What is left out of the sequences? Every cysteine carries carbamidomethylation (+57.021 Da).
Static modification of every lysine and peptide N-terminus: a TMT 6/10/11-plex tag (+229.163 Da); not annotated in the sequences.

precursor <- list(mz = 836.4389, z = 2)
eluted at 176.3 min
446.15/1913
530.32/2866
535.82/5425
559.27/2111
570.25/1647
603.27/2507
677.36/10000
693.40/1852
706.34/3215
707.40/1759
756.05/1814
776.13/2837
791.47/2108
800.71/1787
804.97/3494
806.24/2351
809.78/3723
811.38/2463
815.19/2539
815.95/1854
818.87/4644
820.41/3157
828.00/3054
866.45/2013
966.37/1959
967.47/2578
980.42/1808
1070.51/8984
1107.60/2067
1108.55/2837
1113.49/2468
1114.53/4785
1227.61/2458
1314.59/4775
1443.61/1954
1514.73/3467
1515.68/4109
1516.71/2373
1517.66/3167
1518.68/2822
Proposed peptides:
1. ESIFCIQYNIR, 0.90
Modifications: only the fixed ones | Formula: C72[13C]4H119N18[15N]O21S | Bond coverage: 6 of 10 | Order taken from the database: E1-S2, Y8-R11
Fragment matches: 706.34 = b4 | 1113.49 = y8 | 806.24 = y6 | 559.27 = b3 | 1107.60 = b7 | 866.45 = b5 | 966.37 = y7 | 446.15 = b2 | 693.40 = y5 | 707.40 = b4 M+1

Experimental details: Organism of origin: Mus musculus. The digesting enzyme was trypsin. The fragmentation method was CID, and the measurements were made on Orbitrap Fusion Lumos. Fragment tolerance: 0.5 m/z.